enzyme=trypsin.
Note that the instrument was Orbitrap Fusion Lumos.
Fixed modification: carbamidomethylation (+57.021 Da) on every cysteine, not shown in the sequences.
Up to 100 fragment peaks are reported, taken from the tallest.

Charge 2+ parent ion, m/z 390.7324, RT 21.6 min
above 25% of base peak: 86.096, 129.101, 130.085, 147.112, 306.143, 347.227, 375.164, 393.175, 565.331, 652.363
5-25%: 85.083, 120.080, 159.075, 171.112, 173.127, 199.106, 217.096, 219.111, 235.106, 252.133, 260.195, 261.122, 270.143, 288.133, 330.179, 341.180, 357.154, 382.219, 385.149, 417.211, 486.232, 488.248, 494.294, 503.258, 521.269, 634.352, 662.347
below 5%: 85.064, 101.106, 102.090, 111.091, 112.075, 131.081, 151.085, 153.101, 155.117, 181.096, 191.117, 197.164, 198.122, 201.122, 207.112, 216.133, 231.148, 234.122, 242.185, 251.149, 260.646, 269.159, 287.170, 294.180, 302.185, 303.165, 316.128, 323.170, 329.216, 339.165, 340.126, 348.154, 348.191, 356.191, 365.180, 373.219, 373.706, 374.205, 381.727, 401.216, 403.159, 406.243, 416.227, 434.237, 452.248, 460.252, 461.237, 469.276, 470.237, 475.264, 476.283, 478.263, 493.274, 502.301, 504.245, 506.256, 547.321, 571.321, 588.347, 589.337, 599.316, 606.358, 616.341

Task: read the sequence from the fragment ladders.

Precursor m/z 390.7324, charge 2+, neutral mass 779.450 Da.

Start at 19.018 (water plus a proton) and follow the y series from the C-terminus:
y1 147.112: +128.094 = K
y2 260.195: +113.083 = L/I
y3 347.227: +87.032 = S
y4 494.294: +147.067 = F
y5 565.331: +71.037 = A
y6 652.363: +87.032 = S
Delta mass, final y ion to intact peptide (MH+): 128.09 = K

The b-ion series, read from the N-terminus, with a start of 1.007 (one proton):
b2 216.133: +215.126 = a gap that could be K + S
b3 287.170: +71.037 = A
b4 434.237: +147.067 = F
b5 521.269: +87.032 = S
b6 634.352: +113.083 = L/I
Last b -> MH+ - H2O (whole peptide): 128.09 = K

Calculated mass 779.454 Da; matched peptide KSAFSIK. The mass differences alone cannot distinguish L from I.

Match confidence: very high
Interpreted peaks: 652.36 [y6] | 129.10 [y1-H2O] | 147.11 [y1] | 130.09 [y1-NH3] | 347.23 [y3] | 306.14 [int SAF] | 393.18 [int SAFS] | 86.10 [immonium L/I] | 565.33 [y5] | 260.20 [y2] | 120.08 [immonium F] | 494.29 [y4] | 634.35 [b6] | 288.13 [int SAF-H2O] | 235.11 [int FS] | 159.08 [int SA] | 382.22 [precursor-NH3 2+] | 503.26 [b5-H2O] | 521.27 [b5] | 199.11 [b2-NH3] | 173.13 [int SI-CO] | 252.13 [b5-H2O 2+] | 270.14 [b3-NH3] | 219.11 [int AF] | 330.18 [int FSI-H2O] | 217.10 [int FS-H2O] | 417.21 [b4-NH3] | 434.24 [b4] | 101.11 [a1] | 606.36 [a6] | 329.22 [y3-H2O] | 493.27 [a5] | 242.19 [y2-H2O] | 504.25 [b5-NH3] | 198.12 [b2-H2O] | 131.08 [int SA-CO] | 216.13 [b2] | 191.12 [int AF-CO] | 616.34 [b6-H2O] | 201.12 [int SI] | 287.17 [b3] | 207.11 [int FS-CO] | 476.28 [y4-H2O] | 381.73 [precursor-H2O 2+] | 416.23 [b4-H2O] | 269.16 [b3-H2O] | 547.32 [y5-H2O] | 406.24 [a4] | 348.19 [int FSI]